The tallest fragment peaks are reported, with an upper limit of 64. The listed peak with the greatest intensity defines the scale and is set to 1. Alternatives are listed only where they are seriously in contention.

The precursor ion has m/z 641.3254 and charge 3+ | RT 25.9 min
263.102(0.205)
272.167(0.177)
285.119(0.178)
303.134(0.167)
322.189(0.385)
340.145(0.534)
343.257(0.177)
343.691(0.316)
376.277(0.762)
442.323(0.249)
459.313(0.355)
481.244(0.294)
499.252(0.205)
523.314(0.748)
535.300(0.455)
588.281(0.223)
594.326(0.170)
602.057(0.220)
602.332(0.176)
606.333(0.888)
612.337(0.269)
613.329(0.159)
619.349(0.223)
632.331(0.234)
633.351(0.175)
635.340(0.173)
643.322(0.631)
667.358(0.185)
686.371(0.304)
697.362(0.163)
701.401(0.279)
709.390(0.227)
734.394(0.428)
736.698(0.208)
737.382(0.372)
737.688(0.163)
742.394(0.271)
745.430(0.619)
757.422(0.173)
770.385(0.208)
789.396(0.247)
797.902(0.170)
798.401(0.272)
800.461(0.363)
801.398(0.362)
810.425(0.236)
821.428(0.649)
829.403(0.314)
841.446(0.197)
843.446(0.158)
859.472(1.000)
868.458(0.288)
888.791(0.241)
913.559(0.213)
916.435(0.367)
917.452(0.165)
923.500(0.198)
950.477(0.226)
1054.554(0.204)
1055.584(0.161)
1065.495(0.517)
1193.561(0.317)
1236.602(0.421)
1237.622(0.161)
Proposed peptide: SGASLTLVQDESQANVFR (confidence 0.99)
Elemental formula: C81H132N24O30; Calculated monoisotopic mass: 1920.9541 Da; Protein match: Protein translocase subunit SecD (secD, Q1D3B6); Location: 145-162; Taxon: Myxococcus xanthus; Precursor neutral mass: 1920.954 Da; Stretches of unproven order: S1-S4, L5-V8, N15-V16, F17-R18
Annotated peaks:
285.119  b4-H2O+
303.134  b4+
322.189  y2+
499.252  b6-H2O+
535.300  y4+
588.281  y10-H2O++
606.333  y5+
612.337  b7-H2O+
734.394  y6+
810.425  y14++
821.428  y7+
950.477  y8+
1065.495  y9+
1193.561  y10+

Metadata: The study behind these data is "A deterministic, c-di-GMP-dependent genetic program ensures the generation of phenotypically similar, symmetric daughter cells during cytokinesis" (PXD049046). The sample comes from Myxococcus xanthus. Cells with biotin 100 µM and cephalexin 35 µg/ml for 4 h; RIPA lysis, streptavidin bead enrichment, on-bead trypsin digest, C18 desalting; nanoLC C18 40 min gradient, Orbitrap Exploris 480, data-dependent acquisition. Recorded for this sample: material: cells; treatment: biotin 100 µM and cephalexin 35 µg/ml; time: 4 h; medium: 1% CTT liquid medium; extract: streptavidin enrichment of biotinylated proteins, on-bead tryptic digest. The proteins had been digested by trypsin. Run on Orbitrap Exploris 480, fragmented with HCD.